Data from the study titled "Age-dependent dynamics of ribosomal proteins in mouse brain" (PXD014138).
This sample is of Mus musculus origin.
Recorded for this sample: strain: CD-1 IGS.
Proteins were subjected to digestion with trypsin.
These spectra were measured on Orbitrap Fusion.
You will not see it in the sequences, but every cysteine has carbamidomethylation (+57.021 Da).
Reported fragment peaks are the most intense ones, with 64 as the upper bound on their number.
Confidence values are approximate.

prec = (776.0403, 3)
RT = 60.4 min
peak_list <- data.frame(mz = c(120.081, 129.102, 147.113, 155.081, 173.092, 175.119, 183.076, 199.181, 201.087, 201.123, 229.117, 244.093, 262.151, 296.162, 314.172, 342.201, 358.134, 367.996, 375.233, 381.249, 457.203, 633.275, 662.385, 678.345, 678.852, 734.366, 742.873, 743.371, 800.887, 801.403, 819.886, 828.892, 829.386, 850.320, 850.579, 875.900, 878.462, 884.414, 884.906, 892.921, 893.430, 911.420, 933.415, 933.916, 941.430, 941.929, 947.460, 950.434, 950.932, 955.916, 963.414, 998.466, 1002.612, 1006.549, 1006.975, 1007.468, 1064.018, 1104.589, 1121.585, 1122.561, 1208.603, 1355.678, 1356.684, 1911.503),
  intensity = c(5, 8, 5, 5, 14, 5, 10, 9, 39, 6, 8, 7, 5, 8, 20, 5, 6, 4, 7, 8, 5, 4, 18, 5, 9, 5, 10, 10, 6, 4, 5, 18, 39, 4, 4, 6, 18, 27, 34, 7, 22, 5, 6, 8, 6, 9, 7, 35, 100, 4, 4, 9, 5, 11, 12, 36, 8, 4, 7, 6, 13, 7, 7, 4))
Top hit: EALIDQGDEFSDKTDSSLLSR (almost certain)
Modified residues: none
Elemental formula: C97H156N26O40
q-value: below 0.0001
Protein match: Cytochrome P450 2C70 (Cyp2c70, Q91W64)
Position in protein: 85-105
Precursor neutral mass: 2325.099 Da
Ions assigned: 175.12: y1, 262.15: y2, 375.23: y3, 662.39: y6, 878.46: y8, 1006.55: y9, 1121.59: y10, 1208.60: y11, 1355.68: y12, 678.35: y12++, 742.87: y13++, 828.89: y15++, 892.92: y16++, 950.43: y17++, 1006.98: y18++, 201.09: b2, 314.17: b3, 819.89: y15-H2O++, 884.41: y16-NH3++, 941.43: y17-H2O++, 941.93: y17-NH3++, 998.47: y18-NH3++, 183.08: b2-H2O, 296.16: b3-H2O, 173.09: a2, 201.12: int. SL, 229.12: int. ID, 244.09: int. DQ, 342.20: int. LID, 120.08: imm F, 678.85: y12++ iso1, 743.37: y13++ iso1, 1356.68: y12 iso1